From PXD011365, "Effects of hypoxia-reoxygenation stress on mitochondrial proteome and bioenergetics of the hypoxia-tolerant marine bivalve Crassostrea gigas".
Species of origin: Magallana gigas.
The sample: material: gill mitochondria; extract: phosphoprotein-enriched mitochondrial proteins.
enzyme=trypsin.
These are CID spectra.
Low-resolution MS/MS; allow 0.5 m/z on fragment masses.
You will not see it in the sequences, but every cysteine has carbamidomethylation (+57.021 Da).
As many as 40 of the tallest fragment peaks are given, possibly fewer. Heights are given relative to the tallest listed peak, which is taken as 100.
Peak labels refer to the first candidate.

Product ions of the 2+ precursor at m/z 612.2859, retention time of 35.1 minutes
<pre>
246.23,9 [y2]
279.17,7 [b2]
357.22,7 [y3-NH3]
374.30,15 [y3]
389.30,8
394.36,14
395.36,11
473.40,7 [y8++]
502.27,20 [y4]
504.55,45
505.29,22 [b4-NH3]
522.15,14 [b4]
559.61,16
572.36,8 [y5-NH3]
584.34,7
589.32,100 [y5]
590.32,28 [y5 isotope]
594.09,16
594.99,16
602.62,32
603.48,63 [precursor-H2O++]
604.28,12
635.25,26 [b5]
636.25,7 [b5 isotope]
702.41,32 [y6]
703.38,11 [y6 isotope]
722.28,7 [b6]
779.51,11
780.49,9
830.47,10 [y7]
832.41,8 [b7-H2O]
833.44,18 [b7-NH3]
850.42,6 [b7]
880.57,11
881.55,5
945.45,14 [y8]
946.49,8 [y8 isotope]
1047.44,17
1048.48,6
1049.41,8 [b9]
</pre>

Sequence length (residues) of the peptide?
Residue count: 10.

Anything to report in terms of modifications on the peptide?
No, there is none to report.

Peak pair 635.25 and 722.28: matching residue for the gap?
They sit 87.03 apart, and that matches serine (S) (residue mass 87.03).

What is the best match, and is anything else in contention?
YDDQLSQQAR
Conf.: 0.99

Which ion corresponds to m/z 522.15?
The ion b4 accounts for m/z 522.15: the first 4 residues (YDDQ), charge 1+.